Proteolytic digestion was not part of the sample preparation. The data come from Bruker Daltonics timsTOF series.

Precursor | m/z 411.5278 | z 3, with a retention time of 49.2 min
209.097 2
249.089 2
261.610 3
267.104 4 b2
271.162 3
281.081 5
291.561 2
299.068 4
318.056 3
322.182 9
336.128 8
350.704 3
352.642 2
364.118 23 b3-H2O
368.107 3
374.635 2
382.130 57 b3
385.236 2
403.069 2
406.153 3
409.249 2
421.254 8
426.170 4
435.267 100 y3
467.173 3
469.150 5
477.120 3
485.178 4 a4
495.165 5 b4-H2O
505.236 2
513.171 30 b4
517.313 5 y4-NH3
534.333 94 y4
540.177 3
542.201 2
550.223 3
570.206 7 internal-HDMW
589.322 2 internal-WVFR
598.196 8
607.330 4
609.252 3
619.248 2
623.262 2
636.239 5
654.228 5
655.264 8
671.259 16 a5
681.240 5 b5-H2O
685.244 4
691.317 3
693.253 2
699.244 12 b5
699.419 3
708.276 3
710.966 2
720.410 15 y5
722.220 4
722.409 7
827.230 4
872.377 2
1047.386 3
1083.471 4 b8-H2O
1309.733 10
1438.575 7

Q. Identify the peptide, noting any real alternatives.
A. EHDMWVFRL (confident, 99%)